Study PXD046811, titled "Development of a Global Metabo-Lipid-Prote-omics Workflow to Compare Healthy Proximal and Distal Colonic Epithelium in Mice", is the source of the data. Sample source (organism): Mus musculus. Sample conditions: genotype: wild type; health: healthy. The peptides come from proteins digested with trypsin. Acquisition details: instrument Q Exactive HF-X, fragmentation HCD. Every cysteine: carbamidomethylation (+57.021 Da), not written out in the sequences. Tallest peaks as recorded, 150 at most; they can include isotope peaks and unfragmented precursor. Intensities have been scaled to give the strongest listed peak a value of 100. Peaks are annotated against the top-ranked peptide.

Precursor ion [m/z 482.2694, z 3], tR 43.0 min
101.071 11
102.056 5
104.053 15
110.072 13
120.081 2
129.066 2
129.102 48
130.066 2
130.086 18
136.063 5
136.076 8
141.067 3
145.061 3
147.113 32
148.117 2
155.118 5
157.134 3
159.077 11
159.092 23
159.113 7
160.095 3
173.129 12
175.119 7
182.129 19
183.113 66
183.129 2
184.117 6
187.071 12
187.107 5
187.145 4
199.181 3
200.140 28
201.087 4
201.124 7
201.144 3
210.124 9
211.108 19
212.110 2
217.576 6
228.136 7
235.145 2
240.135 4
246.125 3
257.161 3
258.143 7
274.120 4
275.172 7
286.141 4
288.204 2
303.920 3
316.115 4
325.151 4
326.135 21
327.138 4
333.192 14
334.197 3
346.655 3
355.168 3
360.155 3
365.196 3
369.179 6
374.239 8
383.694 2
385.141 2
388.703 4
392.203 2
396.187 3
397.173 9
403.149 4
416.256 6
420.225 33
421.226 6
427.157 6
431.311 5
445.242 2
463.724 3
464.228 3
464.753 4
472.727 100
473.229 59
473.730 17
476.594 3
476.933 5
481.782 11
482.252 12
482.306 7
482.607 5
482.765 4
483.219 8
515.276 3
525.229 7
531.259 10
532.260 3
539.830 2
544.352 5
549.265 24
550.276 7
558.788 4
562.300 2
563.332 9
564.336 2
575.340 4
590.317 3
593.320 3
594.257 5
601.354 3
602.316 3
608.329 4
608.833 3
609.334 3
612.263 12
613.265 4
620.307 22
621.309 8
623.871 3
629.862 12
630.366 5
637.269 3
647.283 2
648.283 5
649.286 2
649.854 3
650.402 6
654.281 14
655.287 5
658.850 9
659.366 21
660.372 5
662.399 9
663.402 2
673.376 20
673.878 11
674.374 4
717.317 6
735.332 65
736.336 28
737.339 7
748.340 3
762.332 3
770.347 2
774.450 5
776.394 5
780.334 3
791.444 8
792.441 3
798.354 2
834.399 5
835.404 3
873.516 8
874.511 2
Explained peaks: y1 +R (175.119) | y4 +FLQ (563.332) | y5 +V (662.399) | y6 +E (791.444) | y7 2+ +H (464.753) | y9 2+ +ST (558.788) | y10 2+ +V (608.329) | y11 2+ +T (658.850) | b4 (416.256) | b7 2+ +THE (392.203) | b9 2+ +VF (515.276) | y9-NH3 2+ (550.276) | y11-H2O 2+ (649.854) | b7-NH3 2+ (383.694) | prec-NH3 3+ (476.594) | immonium Q (101.071) | immonium E (102.056) | immonium H (110.072) | immonium F (120.081) | prec-NH3 3+ iso1 (476.933) | y4 iso1 (564.336) | y10 2+ iso1 (608.833) | y10 2+ iso2 (609.334) | y5 iso1 (663.402) | y6 iso1 (792.441)
Candidate peptides:
- KTVSTHEVFLQR 90%
Modified residues: none; Calculated mass: 1443.7834 Da; Precursor mass error: +2.0 ppm; Share of listed intensity explained: 10%; Bond coverage: 10 of 11; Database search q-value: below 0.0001; Stretches of unproven order: L10-Q11
Probable co-eluting peptide: QVDAESWK/2 at m/z 481.73, with y1 (147.113) | b2 (228.136) | y2 (333.192) | y3 (420.225) | y4 (549.265) | y5 (620.307) | y6 (735.332) | y7 (834.399)